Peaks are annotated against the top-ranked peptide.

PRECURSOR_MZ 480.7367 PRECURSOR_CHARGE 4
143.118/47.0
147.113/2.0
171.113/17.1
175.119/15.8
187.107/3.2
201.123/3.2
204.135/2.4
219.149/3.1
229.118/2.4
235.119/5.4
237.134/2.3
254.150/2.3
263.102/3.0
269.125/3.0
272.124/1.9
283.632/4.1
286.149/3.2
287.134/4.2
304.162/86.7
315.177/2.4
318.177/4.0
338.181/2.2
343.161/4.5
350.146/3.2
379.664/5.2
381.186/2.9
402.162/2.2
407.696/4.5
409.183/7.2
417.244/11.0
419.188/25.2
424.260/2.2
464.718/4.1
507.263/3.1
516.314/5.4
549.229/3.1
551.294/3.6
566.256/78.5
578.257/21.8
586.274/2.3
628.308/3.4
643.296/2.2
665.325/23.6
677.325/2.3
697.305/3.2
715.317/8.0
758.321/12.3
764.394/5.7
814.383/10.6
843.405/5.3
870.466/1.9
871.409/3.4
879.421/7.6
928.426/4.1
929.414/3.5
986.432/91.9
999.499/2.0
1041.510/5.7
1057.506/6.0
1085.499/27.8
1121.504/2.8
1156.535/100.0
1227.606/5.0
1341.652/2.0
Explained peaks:
- y1 +R, 175.12
- y2 +E, 304.16
- y3 +D, 419.19
- y4 +F, 566.26
- y4 2+, 283.63
- y5 +V, 665.33
- y6 +V, 764.39
- y7 +D, 879.42
- y11, 1341.65
- b2 +AV, 171.11
- b4 +GD, 343.16
- b9, 928.43
- b9 2+, 464.72
- b10 +I, 1041.51
- b11 +D, 1156.54
- b12 2+ +V, 628.31
- y2-H2O, 286.15
- y2-NH3, 287.13
- y3-NH3, 402.16
- y4-NH3, 549.23
- a2, 143.12
- internal DI-CO, 201.12
- internal DI, 229.12
- internal HP, 235.12
- internal VH, 237.13
- internal FD, 263.10
- internal VGD, 272.12
- internal PHD, 350.15
- internal GDVH, 409.18
- internal PHDID, 578.26
- internal PHDIDV, 677.33
Interpretation: AVGDVHPHDIDVVFDER
ID confidence: very strong, 99%
Modified residues: none | Chemical formula: C84H126N24O28 | Calculated monoisotopic mass: 1918.9173 Da | Backbone bonds with an ion: 11 of 16 | Taxon: Sordaria macrospora | Residues the ladder does not order: A1-V2, G3-D4, V5-H6, P7-D9

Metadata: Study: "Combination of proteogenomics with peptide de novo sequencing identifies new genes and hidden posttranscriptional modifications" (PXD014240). Species: Sordaria macrospora. Recorded for this sample: strain: R19027 (wild type); genotype: wild type; genome: PRJNA391581; material: mycelium; time: 7 days; medium: BMM liquid medium; method: trypsin digestion, pH 8. For digestion, trypsin was used.